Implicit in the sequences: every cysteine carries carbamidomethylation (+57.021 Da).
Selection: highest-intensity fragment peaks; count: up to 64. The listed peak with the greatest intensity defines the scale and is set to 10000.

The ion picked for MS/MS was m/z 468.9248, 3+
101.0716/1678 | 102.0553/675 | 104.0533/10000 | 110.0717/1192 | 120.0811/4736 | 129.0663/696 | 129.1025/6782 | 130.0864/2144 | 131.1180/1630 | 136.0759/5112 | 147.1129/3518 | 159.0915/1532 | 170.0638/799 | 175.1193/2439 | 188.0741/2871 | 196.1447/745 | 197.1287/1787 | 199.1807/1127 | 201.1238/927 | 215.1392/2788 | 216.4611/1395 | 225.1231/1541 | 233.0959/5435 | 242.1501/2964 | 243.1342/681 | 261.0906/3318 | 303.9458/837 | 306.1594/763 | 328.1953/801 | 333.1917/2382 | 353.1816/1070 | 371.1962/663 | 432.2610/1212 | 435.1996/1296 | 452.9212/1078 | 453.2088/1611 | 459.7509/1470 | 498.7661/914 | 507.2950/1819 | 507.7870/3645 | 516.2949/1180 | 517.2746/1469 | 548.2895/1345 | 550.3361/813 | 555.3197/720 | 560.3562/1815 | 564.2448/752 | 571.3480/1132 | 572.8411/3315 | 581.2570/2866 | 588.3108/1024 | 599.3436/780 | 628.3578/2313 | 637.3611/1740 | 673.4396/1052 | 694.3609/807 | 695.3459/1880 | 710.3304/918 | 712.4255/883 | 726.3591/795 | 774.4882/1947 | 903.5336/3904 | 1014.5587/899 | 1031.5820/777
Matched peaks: {"y1": 147.1129, "y2": 333.1917, "y3": 432.2610, "y4": 560.3562, "y5": 673.4396, "y6": 774.4882, "y7": 903.5336, "y8": 1031.5820, "y8²⁺": 516.2949, "y9²⁺": 572.8411, "y10²⁺": 637.3611, "b2": 261.0906, "y1-H2O": 129.1025, "y1-NH3": 130.0864, "y8-NH3": 1014.5587, "y8-H2O²⁺": 507.2950, "y8-NH3²⁺": 507.7870, "y10-H2O²⁺": 628.3578, "a2": 233.0959, "internal TI-H2O": 197.1287, "internal TI": 215.1392, "internal EL-H2O": 225.1231, "internal LQ": 242.1501, "internal EL": 243.1342, "immonium Q": 101.0716, "immonium E": 102.0553, "immonium M": 104.0533, "immonium W": 159.0915}
Best hit: MELQETIKVWK - 99%
Modified residues: none
Molecular formula: C64H105N15O18S
Calculated monoisotopic mass: 1403.7483 Da
Precursor mass error: +3.1 ppm
Matched intensity: 59%
Cleavages seen: 10 of 10
Protein match: NADH dehydrogenase [ubiquinone] 1 alpha subcomplex subunit 6 (Ndufa6, Q9CQZ5)
Residues: 91-101
Neutral mass: 1403.753 Da
Order not shown by the fragments: none

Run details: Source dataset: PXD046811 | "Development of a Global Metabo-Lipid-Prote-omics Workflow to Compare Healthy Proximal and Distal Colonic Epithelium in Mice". Source organism: Mus musculus. The sample: genotype: wild type; health: healthy. Digested with trypsin. Mass spectrometer: Q Exactive HF-X. Fragmentation method: HCD.